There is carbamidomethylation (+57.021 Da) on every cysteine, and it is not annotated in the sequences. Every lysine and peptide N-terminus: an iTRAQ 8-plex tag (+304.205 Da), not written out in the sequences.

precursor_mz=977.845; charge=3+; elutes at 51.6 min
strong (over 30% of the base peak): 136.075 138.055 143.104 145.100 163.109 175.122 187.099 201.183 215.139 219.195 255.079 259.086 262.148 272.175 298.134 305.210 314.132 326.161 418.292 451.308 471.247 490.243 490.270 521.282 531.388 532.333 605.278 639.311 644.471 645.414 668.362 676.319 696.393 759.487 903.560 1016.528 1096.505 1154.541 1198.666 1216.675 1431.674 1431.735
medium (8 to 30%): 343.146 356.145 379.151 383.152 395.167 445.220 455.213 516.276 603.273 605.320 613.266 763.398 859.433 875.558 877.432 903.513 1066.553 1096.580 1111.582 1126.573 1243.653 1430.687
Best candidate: IILDGSPESPVEFVQVQIAN[Deamidated]VESR
Probability: 0.80
Close rivals: something unlisted (0.20)
Measured neutral mass: 2930.513 Da
Explained peaks:
262.15	y2
490.27	y4
605.28	y5
676.32	y6
1016.53	y9
1243.65	y11
418.29	b1
531.39	b2
644.47	b3
759.49	b4
903.56	b6
1216.68	b9
187.10	y3-H2O++
1126.57	y10-H2O
1198.67	b9-H2O
314.13	int. SPE
305.21	cleaved tag

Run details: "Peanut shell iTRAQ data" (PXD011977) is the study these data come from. Source species: Arachis hypogaea. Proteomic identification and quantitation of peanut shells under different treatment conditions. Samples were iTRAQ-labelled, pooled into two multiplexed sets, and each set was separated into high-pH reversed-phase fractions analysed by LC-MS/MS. Conditions of this sample: run type: fraction series; material: shell; extract: high-pH reversed-phase peptide fraction; itraq channels: mixed treatment conditions. Proteins were proteolysed with trypsin. Data acquired on TripleTOF 5600.